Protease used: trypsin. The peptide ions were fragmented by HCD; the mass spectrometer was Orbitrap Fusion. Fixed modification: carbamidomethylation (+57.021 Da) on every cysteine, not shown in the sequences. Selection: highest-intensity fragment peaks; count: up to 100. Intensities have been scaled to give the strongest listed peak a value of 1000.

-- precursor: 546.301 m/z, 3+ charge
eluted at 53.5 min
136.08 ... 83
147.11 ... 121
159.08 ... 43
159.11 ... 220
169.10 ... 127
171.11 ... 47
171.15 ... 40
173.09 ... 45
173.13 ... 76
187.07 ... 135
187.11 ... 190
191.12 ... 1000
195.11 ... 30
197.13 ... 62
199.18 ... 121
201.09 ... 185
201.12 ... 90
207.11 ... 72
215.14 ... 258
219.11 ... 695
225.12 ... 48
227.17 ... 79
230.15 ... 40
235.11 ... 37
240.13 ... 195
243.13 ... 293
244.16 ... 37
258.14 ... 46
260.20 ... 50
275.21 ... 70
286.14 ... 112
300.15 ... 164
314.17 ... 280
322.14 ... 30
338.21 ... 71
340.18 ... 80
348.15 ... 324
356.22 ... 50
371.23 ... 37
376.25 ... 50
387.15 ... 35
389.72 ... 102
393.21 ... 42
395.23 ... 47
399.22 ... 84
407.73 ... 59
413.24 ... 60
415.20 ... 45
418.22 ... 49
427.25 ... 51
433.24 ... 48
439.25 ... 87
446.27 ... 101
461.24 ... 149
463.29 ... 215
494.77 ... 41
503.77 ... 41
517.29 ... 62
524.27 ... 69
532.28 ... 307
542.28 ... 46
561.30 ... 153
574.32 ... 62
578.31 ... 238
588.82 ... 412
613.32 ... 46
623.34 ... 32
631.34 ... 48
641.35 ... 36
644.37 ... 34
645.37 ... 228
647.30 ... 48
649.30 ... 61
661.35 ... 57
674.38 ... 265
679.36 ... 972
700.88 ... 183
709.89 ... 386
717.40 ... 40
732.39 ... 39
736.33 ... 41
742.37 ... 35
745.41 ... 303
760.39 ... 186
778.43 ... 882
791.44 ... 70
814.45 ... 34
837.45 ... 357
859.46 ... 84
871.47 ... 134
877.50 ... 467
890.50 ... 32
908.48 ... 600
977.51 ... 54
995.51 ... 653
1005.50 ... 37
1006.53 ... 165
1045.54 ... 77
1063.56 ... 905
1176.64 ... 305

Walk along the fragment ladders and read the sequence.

Precursor m/z 546.301, charge 3+, neutral mass 1635.881 Da.

y-ion ladder, read starting at the C-terminus, from H2O plus a proton (19.018):
y1 147.11: +128.09 = K
y2 275.21: +128.10 = K
y3 376.25: +101.04 = T
y4 463.29: +87.04 = S
y5 578.31: +115.02 = a gap consistent with D
y6 679.36: +101.05 = T
y7 778.43: +99.07 = V
y8 877.50: +99.07 = V
y9 1006.53: +129.03 = E
y10 1063.56: +57.03 = G
y11 1176.64: +113.08 = L/I
The last y ion falls 460.25 short of MH+, which corresponds to residues left unassigned

Reading the b ions from the N-terminus, with a proton (1.007) as the start:
b2 219.11: +218.10 = a gap (could be A + F, in either order)
b3 348.15: +129.04 = E
b4 461.24: +113.09 = L/I
b5 574.32: +113.08 = L/I
b6 631.34: +57.02 = G
b7 760.39: +129.05 = E
b8 859.46: +99.07 = V

Sequence with mass gaps: <gap 218.10>ELLGEVVT<gap 115.02>STKK. Mass does not tell L from I, so L stands for either.

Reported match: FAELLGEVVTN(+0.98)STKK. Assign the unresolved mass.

218.10 = FA (calculated 218.106)
115.02 = N(+0.98) (calculated 115.027)
Its calculated mass is 1635.872 Da, and the precursor gives 1635.881.

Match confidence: almost certain, 99%
Annotation: 147.11 (y1); 159.08 (internal-GE-CO); 171.11 (internal-LG); 173.09 (internal-AE-CO); 173.13 (internal-VT-CO); 187.07 (internal-GE); 191.12 (a2); 199.18 (internal-LL-CO); 201.09 (internal-AE); 201.12 (internal-VT); 215.14 (internal-EL-CO); 219.11 (b2); 225.12 (internal-EL-H2O); 227.17 (internal-LL); 230.15 (internal-TK); 243.13 (internal-EL); 275.21 (y2); 286.14 (internal-GEV); 300.15 (internal-LGE); 314.17 (internal-AEL); 338.21 (internal-ELL-H2O); 340.18 (y6++); 348.15 (b3); 356.22 (internal-ELL); 376.25 (y3); 389.72 (y7++); 399.22 (internal-LGEV); 413.24 (internal-ELLG); 427.25 (internal-AELL); 433.24 (a4); 439.25 (y8++); 461.24 (b4); 463.29 (y4); 494.77 (y9-H2O++); 503.77 (y9++); 532.28 (y10++); 574.32 (b5); 578.31 (y5); 588.82 (y11++); 631.34 (b6); 645.37 (y12++); 661.35 (y6-H2O); 679.36 (y6); 700.88 (y13-H2O++); 709.89 (y13++); 732.39 (a7); 742.37 (b7-H2O); 745.41 (y14++); 760.39 (b7); 778.43 (y7); 859.46 (b8); 877.50 (y8); 1006.53 (y9); 1045.54 (y10-H2O); 1063.56 (y10); 1176.64 (y11)